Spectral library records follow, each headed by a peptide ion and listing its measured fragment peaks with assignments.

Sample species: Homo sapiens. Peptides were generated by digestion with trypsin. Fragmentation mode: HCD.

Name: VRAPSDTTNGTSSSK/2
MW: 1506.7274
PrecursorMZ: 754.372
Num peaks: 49
113.492 3
129.102 26 y1-H2O
130.087 4 y1-NH3
147.113 25 y1
175.119 6
205.209 4
234.146 28 y2
239.150 24 b2-NH3
256.177 8 b2
302.371 20
321.177 25 y3
327.215 8 b3
408.208 28 y4
502.232 4
554.307 6
566.281 8 y6
620.285 5
626.328 69 b6
627.323 18
642.788 5
651.251 6
663.272 4
663.798 6
669.243 7
680.328 6 y7
705.339 6
706.355 7
706.824 6
727.846 4
732.355 17
733.348 5
736.366 30
737.350 18
739.866 5
745.367 95 precursor-H2O²⁺
745.863 100 precursor-NH3²⁺
746.854 17
748.981 5
759.014 5
828.418 6 b8
882.421 38 y9
942.459 16 b9
999.475 5 b10
1100.536 7 b11
1181.506 13 y12
1187.588 5 b12
1252.547 15 y13
1274.597 14 b13
1361.628 9 b14
Estimated confidence: 0.99